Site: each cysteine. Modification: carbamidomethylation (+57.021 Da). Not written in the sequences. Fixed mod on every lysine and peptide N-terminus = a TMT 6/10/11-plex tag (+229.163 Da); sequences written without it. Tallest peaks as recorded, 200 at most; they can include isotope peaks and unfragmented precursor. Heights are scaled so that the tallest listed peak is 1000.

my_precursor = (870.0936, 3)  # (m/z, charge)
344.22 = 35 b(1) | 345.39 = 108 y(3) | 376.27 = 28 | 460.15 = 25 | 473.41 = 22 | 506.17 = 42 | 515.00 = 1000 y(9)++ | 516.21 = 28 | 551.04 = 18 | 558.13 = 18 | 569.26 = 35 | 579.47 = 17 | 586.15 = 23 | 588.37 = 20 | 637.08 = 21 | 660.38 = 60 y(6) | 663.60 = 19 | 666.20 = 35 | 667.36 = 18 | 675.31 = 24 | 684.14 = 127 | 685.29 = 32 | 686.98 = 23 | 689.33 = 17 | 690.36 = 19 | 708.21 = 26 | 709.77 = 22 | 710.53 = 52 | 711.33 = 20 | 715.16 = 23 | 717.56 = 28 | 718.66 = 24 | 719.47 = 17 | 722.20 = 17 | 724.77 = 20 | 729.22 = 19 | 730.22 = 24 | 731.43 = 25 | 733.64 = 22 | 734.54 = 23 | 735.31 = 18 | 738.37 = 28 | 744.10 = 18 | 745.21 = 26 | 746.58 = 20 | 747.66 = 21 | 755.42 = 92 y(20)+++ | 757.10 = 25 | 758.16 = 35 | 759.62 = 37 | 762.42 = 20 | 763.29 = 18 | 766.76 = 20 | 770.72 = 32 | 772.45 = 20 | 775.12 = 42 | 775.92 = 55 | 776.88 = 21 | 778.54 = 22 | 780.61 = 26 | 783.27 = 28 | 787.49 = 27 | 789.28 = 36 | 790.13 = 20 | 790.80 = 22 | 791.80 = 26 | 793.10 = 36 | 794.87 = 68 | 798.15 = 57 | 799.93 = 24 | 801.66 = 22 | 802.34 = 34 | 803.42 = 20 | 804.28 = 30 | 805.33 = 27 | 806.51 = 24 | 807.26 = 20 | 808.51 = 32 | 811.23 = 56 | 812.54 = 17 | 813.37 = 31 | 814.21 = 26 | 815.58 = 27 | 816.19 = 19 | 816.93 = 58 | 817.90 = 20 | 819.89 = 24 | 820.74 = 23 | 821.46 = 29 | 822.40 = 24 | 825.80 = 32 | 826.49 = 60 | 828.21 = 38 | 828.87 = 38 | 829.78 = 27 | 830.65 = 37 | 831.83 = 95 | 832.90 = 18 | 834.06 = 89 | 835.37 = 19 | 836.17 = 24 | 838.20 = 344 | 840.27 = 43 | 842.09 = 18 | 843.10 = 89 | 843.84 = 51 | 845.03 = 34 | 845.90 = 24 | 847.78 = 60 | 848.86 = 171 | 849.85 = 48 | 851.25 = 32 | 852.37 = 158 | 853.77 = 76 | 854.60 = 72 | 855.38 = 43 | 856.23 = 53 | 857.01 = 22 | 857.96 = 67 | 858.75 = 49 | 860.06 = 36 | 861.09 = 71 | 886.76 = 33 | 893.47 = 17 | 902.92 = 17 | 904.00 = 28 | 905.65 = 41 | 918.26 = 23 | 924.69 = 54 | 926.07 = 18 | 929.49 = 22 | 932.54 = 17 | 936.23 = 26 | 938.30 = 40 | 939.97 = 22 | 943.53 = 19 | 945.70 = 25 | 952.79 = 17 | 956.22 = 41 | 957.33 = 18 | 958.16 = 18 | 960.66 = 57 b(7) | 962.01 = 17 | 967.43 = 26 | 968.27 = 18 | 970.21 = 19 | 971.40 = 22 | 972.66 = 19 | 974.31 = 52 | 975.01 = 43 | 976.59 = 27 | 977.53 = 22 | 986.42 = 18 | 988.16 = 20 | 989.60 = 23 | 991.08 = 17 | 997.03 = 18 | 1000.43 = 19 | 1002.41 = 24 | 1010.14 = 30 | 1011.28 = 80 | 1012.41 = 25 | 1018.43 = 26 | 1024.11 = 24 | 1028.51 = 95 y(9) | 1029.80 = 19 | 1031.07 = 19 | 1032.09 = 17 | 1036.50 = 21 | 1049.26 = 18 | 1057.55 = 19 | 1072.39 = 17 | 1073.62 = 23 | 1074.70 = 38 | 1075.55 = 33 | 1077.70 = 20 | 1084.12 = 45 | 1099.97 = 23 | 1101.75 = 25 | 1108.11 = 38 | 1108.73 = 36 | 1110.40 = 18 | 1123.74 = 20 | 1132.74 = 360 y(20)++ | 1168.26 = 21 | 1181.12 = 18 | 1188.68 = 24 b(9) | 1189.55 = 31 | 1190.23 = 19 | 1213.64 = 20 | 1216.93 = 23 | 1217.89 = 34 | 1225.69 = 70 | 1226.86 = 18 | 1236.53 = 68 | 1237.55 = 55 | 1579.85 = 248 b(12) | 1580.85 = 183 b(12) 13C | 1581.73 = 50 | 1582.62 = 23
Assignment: NPPGFAFVEFEDPRDAEDAVR isolated at M+1, 90%
Calculated mass: 2606.2604 Da | From protein: Serine/arginine-rich splicing factor 7 (SRSF7, Q16629) | Observed mass: 2607.259 Da (M+1 peak)

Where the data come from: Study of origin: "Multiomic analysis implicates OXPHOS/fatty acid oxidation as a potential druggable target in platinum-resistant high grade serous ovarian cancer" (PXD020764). Species: Homo sapiens. Cell lysates digested, acetyl-lysine peptides enriched with an antibody, TMT-10plex labelled with a pooled bridge channel, analysed by LC-MS/MS on an Orbitrap Fusion. The sample: material: cells; health: high grade serous ovarian cancer; extract: acetyl-lysine peptide enrichment (acetylome); multiplexed conditions: cell line pairs (platinum-sensitive and resistant), carboplatin 8 h, 24 h or vehicle, plus bridge channel. Digestion: trypsin. The spectra come from Orbitrap Fusion, and fragmentation was by CID. Fragment tolerance: 0.5 m/z.